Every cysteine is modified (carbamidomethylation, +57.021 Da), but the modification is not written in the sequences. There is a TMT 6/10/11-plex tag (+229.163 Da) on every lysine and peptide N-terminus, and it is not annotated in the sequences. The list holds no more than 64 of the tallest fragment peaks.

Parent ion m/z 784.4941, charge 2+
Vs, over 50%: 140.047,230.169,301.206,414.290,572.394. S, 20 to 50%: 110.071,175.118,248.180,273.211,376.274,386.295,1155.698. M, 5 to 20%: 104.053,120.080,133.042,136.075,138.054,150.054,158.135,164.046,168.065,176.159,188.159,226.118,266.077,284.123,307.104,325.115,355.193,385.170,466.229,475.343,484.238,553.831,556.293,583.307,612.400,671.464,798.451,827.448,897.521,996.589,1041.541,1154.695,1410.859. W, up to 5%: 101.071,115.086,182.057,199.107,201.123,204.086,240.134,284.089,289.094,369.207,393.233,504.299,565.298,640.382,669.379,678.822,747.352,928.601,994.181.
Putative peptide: AIPEGTVVPVK [0.99]
Modifications: only the fixed ones
Mass error: -0.9 ppm
Intensity explained: 56%
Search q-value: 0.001
From protein: Nicotinamide phosphoribosyltransferase (NEMVEDRAFT_v1g135670, A7SWS1)
Location: 107-117
Protein's organism: Nematostella vectensis
Order not fixed by the main ion series: P3-E4, G5-T6
Ion assignments:
| m/z | ion |
|---|---|
| 201.12 | internal-TV |
| 230.17 | tag ion |
| 273.21 | a1 |
| 284.12 | internal-PEG |
| 301.21 | b1 |
| 376.27 | y1 |
| 385.17 | internal-PEGT |
| 386.30 | a2 |
| 414.29 | b2 |
| 475.34 | y2 |
| 484.24 | internal-PEGTV |
| 572.39 | y3 |
| 583.31 | internal-PEGTVV |
| 640.38 | b4 |
| 671.46 | y4 |
| 798.45 | b6 |
| 897.52 | b7 |
| 928.60 | y7 |
| 996.59 | b8 |
| 1154.70 | y9 |

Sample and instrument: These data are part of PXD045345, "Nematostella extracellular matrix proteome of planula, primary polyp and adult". The sample under study is from Nematostella vectensis. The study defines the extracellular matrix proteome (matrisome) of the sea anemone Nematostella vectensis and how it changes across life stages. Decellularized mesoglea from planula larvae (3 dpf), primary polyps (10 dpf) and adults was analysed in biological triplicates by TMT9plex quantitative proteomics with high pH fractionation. Sample conditions: material: decellularized mesoglea (extracellular matrix). Enzyme used for proteolysis: trypsin. Mass spectrometer: Q Exactive.